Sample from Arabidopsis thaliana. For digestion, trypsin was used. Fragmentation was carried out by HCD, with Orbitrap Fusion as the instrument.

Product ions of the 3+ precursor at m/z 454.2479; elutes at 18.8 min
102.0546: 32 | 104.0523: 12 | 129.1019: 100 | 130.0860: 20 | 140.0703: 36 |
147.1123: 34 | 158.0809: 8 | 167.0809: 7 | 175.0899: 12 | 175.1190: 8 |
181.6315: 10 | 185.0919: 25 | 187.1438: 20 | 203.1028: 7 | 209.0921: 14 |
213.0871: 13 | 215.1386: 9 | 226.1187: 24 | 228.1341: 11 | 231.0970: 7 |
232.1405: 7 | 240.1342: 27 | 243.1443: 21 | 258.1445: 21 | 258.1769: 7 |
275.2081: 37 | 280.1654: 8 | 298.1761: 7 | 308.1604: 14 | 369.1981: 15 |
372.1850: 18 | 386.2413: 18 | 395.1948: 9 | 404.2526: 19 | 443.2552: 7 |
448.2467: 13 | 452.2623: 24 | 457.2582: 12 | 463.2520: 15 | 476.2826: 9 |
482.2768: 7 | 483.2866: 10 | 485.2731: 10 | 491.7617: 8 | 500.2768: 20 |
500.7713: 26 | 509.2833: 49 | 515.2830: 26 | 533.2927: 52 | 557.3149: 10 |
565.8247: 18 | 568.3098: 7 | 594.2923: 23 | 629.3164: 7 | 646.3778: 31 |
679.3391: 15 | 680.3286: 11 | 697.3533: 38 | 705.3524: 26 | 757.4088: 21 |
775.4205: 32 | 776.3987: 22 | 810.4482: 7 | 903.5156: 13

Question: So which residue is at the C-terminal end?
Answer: Residue: lysine (K).

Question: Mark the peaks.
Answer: 147.1123 [y1 +K], 275.2081 [y2 +K], 404.2526 [y3 +E], 533.2927 [y4 +E], 646.3778 [y5 +I], 775.4205 [y6 +E], 903.5156 [y7 +K], 452.2623 [y7(2+)], 509.2833 [y8(2+) +N], 565.8247 [y9(2+) +I], 231.0970 [b2 +ET], 129.1019 [y1-18], 130.0860 [y1-17], 386.2413 [y3-18], 515.2830 [y4-18], 258.1445 [y4-18(2+)], 757.4088 [y6-18], 443.2552 [y7-18(2+)], 500.2768 [y8-18(2+)], 500.7713 [y8-17(2+)], 557.3149 [y9-17(2+)], 213.0871 [b2-18], 568.3098 [b5-18], 697.3533 [b6-18], 102.0546 [a1], 203.1028 [a2], 448.2467 [p-18(3+)], 187.1438 [int(TI-28)], 215.1386 [int(TI)], 228.1341 [int(IN)], 243.1443 [int(NK)], 372.1850 [int(NKE)], 485.2731 [int(INKE)]

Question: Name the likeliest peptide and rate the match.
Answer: ETINKEIEEKK
Conf.: 0.99

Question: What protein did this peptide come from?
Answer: Plasma membrane-associated cation-binding protein 1 (PCAP1, Q96262), residues 38 to 48; the same sequence is also encoded elsewhere (other genes: 3).